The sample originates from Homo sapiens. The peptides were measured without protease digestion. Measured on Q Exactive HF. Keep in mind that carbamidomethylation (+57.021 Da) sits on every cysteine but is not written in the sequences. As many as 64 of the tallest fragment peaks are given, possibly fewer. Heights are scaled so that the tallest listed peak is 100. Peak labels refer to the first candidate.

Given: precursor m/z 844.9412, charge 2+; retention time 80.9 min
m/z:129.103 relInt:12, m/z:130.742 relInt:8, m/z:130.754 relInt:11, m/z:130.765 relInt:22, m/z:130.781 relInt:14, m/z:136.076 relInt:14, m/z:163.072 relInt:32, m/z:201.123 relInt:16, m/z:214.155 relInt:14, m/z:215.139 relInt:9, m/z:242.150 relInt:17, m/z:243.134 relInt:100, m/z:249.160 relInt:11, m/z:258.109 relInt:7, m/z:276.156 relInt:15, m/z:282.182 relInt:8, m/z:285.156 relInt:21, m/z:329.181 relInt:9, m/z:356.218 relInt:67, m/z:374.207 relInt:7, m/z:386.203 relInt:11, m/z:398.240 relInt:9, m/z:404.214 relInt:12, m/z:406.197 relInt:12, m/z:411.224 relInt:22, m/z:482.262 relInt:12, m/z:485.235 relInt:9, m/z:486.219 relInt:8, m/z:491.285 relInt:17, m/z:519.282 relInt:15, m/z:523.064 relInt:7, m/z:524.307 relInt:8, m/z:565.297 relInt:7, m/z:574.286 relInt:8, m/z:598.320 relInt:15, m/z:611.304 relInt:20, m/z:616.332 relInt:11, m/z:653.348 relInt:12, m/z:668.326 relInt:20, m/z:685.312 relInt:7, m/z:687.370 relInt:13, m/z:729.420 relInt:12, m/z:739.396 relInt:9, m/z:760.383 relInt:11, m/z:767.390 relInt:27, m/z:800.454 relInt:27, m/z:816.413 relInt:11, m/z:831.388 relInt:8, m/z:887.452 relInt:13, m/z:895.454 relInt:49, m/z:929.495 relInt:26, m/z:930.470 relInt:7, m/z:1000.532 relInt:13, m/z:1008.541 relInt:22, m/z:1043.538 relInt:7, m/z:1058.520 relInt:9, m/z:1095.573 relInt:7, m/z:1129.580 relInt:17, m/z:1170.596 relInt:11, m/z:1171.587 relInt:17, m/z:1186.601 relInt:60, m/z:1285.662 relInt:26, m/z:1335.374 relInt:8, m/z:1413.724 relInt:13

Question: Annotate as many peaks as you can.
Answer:
mz,ion
243.134,b2
356.218,b3
1186.601,b11
163.072,y2
800.454,b7
1285.662,b12
929.495,b8
411.224,int PLAE
285.156,int GVQ
611.304,int PLAEAE
491.285,a4
1129.580,b10
242.150,int QI
201.123,int IS
598.320,b5-H2O
276.156,y3
519.282,b4
214.155,int QI-CO
136.076,imm Y
1000.532,b9
1413.724,b13
406.197,int EIY
404.214,y4
482.262,int PLAEA
729.420,b6
760.383,y8
616.332,b5
1170.596,y12
386.203,y4-H2O
398.240,int GVQI
215.139,a2
329.181,int QIS
282.182,int PLA
374.207,int IYP
258.109,int AEG

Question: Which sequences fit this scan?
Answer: IEIYPLAEAEGVQISG
Certainty: near certain, 99%

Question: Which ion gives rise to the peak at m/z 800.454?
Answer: m/z 800.454, ion b7, the first 7 residues (IEIYPLA), charge 1+.

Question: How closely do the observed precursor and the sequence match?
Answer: The calculated value is m/z 844.9407, and the resulting error is +0.6 ppm.